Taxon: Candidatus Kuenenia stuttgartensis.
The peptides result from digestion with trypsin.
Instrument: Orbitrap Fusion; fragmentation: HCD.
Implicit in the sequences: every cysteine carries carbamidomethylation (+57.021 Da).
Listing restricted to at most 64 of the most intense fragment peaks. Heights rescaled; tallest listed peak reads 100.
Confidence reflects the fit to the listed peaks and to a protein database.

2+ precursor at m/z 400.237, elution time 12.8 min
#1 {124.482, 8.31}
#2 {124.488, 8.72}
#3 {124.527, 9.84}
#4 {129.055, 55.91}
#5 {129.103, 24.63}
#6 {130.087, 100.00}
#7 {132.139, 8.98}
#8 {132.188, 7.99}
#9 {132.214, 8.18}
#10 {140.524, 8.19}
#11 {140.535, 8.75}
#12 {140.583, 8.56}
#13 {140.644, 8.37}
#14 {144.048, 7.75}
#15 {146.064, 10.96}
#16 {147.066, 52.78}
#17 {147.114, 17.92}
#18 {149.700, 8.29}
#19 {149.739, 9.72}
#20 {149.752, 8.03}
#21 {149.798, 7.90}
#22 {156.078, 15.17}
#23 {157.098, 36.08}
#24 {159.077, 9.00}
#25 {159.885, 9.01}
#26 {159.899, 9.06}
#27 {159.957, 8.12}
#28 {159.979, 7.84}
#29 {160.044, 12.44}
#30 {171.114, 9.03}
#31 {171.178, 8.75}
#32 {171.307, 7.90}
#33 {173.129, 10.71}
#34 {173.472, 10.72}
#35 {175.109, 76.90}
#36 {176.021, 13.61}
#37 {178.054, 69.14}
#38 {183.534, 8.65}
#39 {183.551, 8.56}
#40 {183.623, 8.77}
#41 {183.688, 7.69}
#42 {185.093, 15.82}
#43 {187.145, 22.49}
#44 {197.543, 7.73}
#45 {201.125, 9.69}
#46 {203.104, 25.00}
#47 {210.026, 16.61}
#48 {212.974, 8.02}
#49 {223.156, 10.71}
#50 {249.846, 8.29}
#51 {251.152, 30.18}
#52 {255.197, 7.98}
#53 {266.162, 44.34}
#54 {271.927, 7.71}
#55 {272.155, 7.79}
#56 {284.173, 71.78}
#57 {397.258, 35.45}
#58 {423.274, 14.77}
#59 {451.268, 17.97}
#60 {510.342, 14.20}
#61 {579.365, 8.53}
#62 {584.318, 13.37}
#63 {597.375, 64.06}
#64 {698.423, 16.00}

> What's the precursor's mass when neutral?
Neutral mass: 798.459 Da; formula: (m/z − 1.00728) × 2.

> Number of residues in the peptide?
A total of 7 residues.

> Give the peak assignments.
{"y1-NH3+": 130.087, "a2+": 175.109, "y2+": 284.173, "y5+": 597.375, "y2-H2O+": 266.162, "y3+": 397.258, "b2+": 203.104, "y1-H2O+": 129.103, "internal SILH": 451.268, "y1+": 147.114, "y6+": 698.423, "b2-H2O+": 185.093, "y4+": 510.342, "y5-H2O+": 579.365}

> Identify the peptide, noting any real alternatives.
1. TTSILHK [0.99]

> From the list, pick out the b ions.
b2.

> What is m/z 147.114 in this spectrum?
You are looking at y1+ at m/z 147.114, which corresponds to the last residue (K), charge 1+.

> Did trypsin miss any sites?
None present.

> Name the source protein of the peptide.
Protein-L-isoaspartate O-methyltransferase (pcm, Q1PVH9, Kuenenia stuttgartiensis), residues 51 to 57.